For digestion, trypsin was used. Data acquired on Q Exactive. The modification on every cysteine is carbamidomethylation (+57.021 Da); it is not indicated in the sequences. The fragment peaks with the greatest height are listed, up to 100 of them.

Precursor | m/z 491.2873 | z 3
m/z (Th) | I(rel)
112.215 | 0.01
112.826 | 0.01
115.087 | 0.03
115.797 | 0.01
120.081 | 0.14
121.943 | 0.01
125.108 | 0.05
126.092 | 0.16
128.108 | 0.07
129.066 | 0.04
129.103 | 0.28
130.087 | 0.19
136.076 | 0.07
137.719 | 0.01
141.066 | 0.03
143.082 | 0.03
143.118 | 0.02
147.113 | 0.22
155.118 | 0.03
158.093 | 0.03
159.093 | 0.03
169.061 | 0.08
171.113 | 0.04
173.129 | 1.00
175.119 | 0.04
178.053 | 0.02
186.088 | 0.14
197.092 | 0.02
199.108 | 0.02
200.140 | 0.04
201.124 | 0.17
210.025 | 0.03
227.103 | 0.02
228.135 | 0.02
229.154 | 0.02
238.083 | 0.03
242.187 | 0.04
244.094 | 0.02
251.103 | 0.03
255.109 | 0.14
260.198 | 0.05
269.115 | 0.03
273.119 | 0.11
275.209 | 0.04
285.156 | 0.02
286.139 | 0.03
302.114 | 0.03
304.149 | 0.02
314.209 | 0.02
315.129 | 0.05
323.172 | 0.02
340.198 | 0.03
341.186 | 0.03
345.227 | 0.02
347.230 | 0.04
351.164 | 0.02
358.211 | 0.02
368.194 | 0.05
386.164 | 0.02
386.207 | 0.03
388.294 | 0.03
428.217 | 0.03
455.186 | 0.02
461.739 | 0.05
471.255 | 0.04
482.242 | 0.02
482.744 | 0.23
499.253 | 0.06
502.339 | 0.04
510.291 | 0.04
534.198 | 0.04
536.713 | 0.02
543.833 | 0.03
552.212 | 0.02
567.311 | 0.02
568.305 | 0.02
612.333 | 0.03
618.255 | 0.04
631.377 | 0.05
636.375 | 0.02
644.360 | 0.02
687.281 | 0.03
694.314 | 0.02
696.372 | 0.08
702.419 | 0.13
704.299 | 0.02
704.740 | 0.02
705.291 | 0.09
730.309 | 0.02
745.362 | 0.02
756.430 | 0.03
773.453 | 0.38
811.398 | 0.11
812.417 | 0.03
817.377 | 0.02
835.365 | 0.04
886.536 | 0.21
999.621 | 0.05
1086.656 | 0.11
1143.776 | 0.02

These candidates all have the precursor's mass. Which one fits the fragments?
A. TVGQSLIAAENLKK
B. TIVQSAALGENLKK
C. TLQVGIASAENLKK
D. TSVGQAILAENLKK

Answer: A

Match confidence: 0.99
Peak labels: 115.09 -> internal AA-CO, 129.10 -> y1-H2O, 130.09 -> y1-NH3, 143.08 -> internal AA, 147.11 -> y1, 158.09 -> internal GQ-CO, 173.13 -> a2, 186.09 -> internal GQ, 200.14 -> internal NL-CO, 201.12 -> b2, 228.14 -> internal NL, 242.19 -> internal LK, 244.09 -> internal EN, 255.11 -> internal GQS-H2O, 273.12 -> internal GQS, 275.21 -> y2, 285.16 -> internal VGQ, 314.21 -> internal SLI, 315.13 -> internal AEN, 358.21 -> a4, 368.19 -> b4-H2O, 386.21 -> b4, 388.29 -> y3, 428.22 -> internal AENL, 502.34 -> y4, 543.83 -> y10^2+, 568.31 -> b6-H2O, 631.38 -> y5, 636.38 -> y12^2+, 702.42 -> y6, 756.43 -> y7-NH3, 773.45 -> y7, 886.54 -> y8, 999.62 -> y9, 1086.66 -> y10